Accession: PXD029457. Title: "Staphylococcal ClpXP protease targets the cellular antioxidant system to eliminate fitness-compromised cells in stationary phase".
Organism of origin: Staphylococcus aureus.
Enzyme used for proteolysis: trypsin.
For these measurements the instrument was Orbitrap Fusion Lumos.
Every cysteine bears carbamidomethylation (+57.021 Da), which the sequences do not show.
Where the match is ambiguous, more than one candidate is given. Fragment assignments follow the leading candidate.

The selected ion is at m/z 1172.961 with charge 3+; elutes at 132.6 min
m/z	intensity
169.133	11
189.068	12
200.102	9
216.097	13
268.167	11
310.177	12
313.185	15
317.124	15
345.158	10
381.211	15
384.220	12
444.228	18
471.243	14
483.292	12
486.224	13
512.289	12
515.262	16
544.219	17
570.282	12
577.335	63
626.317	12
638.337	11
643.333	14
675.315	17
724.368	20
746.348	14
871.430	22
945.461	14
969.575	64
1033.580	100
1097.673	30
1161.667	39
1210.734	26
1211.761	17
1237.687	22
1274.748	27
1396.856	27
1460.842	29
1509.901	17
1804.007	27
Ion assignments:
* 310.18 = y2
* 381.21 = y3
* 577.34 = y5
* 724.37 = y6
* 1033.58 = y9
* 1161.67 = y10
* 1274.75 = y11
* 1460.84 = y13
* 189.07 = b2
* 317.12 = b3
* 675.32 = b7
* 746.35 = b8
* 945.46 = b10
* 969.58 = y9-CH4SO
* 1097.67 = y10-CH4SO
* 1396.86 = y13-CH4SO
* 544.22 = b6-H2O
* 200.10 = internal AQ
* 216.10 = internal QS
* 268.17 = internal PVA
* 313.19 = internal LAQ
* 345.16 = internal MAAA
Sequences that fit:
1. GMQSSALAQAVMAAAVNIDNLSVIKPVIM(+15.99)PVAYK 0.90
Mods: oxidation on M29; Formula: C155H262N40O46S3; Calculated monoisotopic mass: 3515.8554 Da; Backbone bonds with an ion: 13 of 33; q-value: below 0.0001